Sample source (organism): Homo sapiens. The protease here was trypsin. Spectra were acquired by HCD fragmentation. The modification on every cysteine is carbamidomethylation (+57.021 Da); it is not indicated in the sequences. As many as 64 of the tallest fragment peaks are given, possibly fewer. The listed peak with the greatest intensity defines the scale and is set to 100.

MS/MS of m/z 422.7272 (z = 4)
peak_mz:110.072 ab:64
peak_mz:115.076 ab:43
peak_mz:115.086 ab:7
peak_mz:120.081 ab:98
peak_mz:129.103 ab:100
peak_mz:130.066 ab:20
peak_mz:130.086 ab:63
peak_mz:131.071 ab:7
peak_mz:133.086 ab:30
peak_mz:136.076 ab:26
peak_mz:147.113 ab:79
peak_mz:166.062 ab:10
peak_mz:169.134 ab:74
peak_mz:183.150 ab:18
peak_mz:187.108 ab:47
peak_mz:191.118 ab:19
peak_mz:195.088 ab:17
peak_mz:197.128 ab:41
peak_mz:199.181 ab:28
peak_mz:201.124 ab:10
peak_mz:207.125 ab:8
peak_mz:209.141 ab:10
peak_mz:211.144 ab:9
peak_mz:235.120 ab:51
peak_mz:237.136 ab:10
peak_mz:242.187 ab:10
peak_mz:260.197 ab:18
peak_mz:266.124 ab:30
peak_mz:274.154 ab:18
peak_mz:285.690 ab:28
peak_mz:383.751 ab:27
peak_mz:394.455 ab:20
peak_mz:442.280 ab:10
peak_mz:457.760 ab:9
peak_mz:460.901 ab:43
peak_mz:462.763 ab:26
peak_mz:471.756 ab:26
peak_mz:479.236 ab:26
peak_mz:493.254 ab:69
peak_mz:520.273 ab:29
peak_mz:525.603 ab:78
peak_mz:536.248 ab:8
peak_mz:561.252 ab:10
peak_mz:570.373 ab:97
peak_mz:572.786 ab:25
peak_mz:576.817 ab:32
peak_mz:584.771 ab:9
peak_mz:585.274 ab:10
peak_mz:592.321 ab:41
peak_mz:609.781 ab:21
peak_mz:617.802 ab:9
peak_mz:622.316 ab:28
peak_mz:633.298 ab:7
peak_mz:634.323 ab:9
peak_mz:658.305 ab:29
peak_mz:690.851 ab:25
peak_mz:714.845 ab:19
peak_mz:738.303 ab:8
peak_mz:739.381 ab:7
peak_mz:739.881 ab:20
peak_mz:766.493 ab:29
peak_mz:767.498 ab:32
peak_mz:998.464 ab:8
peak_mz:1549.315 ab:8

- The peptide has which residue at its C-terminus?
  Lysine, written K.

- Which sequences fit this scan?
  LPPHVSDYTRDFLK
Reliability: very high

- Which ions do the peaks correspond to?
  imm(H)	110.07
imm(F)	120.08
y1-H2O	129.10
y1-NH3	130.09
imm(Y)	136.08
y1	147.11
a2	183.15
b2	211.14
y2-H2O	242.19
y2	260.20
y13++++	394.46
y11+++	460.90
y7++	471.76
y12+++	493.25
y13+++	525.60
internal DYTR	536.25
y9++	572.79
y10++	622.32
internal PPHVSD	633.30
y11++	690.85
b12++	714.85
y12++	739.38